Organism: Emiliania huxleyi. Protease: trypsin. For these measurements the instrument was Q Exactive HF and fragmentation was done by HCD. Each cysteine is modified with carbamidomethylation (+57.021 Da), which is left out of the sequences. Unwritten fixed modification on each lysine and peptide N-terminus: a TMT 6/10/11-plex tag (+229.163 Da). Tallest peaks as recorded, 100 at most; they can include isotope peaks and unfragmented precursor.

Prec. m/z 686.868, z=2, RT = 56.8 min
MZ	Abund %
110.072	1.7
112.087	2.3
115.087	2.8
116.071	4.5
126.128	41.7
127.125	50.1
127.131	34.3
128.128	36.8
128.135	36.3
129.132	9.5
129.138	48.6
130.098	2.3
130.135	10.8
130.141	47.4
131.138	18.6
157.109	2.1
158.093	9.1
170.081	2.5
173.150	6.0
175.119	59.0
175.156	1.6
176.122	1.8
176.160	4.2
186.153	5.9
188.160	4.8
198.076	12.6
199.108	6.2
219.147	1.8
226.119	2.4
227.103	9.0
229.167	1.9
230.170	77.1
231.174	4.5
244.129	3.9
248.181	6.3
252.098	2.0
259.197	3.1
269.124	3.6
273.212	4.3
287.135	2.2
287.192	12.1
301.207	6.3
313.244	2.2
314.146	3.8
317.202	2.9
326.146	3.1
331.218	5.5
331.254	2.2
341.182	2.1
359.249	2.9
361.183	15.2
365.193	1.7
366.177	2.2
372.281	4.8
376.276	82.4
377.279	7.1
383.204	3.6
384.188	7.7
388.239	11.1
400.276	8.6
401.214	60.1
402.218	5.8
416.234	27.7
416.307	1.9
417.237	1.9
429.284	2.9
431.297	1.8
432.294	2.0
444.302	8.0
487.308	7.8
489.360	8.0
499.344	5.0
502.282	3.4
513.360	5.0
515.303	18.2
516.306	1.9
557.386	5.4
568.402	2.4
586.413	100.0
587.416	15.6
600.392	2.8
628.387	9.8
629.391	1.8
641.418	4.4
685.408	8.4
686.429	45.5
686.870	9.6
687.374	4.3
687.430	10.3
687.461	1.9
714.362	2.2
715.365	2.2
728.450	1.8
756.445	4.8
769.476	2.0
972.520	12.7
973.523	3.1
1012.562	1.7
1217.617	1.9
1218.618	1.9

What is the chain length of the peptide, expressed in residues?
The peptide is 11 residues long.

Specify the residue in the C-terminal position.
Arginine, R.

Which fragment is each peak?
175.119,y_1 +R
401.214,y_3 +PE
287.192,b_1 +G
416.234,b_2 +E
515.303,b_3 +V
628.387,b_4 +L
756.445,b_6 +GA
972.520,b_8 +TD
157.109,y_1-18
158.093,y_1-17
287.135,y_2-17
383.204,y_3-18
384.188,y_3-17
259.197,a_1
388.239,a_2
487.308,a_3
600.392,a_4
728.450,a_6
686.870,precursor^2
112.087,R-17 immonium
230.170,whole tag
126.128,reporter
127.125,reporter
127.131,reporter
128.128,reporter
128.135,reporter
129.132,reporter
129.138,reporter
130.135,reporter
130.141,reporter
131.138,reporter
176.122,y_1 13C
231.174,whole tag 13C
402.218,y_3 13C
417.237,b_2 13C
516.306,b_3 13C
629.391,b_4 13C
687.374,precursor^2 13C
973.523,b_8 13C

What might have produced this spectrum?
GEVLGATDPER
ID confidence: 0.99